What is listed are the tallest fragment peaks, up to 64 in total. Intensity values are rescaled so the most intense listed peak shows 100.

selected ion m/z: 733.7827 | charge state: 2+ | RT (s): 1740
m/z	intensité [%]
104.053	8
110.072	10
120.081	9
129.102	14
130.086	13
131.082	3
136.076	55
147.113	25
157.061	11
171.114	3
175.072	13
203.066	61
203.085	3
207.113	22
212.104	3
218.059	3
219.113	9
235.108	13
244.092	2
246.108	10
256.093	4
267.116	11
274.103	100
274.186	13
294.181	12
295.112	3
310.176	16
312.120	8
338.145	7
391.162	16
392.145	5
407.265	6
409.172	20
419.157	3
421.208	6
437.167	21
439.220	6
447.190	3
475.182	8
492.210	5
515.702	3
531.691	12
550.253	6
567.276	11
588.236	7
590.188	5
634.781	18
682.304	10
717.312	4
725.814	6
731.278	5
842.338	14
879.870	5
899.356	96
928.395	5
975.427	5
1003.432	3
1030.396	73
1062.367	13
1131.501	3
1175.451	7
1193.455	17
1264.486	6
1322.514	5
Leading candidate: SDAYMGC(+57.02)DQEYK, probability 0.99
Formula: C60H87N15O24S2
Theoretical neutral mass: 1465.5490 Da
Precursor error: +1.3 ppm
Share of listed intensity explained: 75%
Bond coverage: 10 of 11
Source protein: U5 small nuclear ribonucleoprotein 200 kDa helicase (SNRNP200, O75643)
Residues: 2110-2121
Species: Homo sapiens
Residues the ladder does not order: S1-D2
What each peak is: {"immonium M": 104.053, "y1-H2O": 129.102, "y1-NH3": 130.086, "immonium Y": 136.076, "y1": 147.113, "a2": 175.072, "b2": 203.066, "AY-CO internal": 207.113, "GC(+57.02) internal": 218.059, "AY internal": 235.108, "DQ internal": 244.092, "a3": 246.108, "b3-H2O": 256.093, "YM-CO internal": 267.116, "b3": 274.103, "YM internal": 295.112, "y2": 310.176, "a4": 409.172, "b4-H2O": 419.157, "y3-H2O": 421.208, "b4": 437.167, "y3": 439.220, "y8^2+": 515.702, "y4-NH3": 550.253, "y4": 567.276, "y5": 682.304, "y6": 842.338, "y7": 899.356, "y8": 1030.396, "y9-H2O": 1175.451, "y9": 1193.455, "y10": 1264.486}

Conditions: Species of origin: Homo sapiens. Recorded for this sample: material: peripheral blood mononuclear cell nuclear extract; treatment: none (nuclear proteome); extract: nuclear extract, FASP digest; method: label-free, SAX fractionation; fraction: SAX pH 4. The experiment used HCD for fragmentation.